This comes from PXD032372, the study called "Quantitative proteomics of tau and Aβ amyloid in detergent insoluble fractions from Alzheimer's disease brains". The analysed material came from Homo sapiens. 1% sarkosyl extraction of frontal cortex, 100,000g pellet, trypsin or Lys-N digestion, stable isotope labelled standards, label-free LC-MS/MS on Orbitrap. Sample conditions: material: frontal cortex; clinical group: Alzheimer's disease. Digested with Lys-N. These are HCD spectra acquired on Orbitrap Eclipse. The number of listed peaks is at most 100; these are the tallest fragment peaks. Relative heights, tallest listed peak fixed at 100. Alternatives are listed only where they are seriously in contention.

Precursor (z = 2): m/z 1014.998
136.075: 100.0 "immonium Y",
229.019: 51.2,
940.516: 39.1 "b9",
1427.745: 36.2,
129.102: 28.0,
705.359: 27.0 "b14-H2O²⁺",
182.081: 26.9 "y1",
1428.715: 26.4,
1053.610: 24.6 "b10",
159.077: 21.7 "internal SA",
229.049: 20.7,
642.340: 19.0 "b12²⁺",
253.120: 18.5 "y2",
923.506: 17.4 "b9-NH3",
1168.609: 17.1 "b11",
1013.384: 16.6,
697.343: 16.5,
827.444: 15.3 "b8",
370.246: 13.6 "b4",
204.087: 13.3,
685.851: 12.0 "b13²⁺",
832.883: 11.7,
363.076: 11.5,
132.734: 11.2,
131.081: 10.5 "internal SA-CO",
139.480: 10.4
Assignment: KGIAGRQ[Deamidated]DILDDSGYVSAY [65%] / KGIAGR[Deamidated]QDILDDSGYVSAY [25%]
Organism: Homo sapiens; Observed mass: 2027.981 Da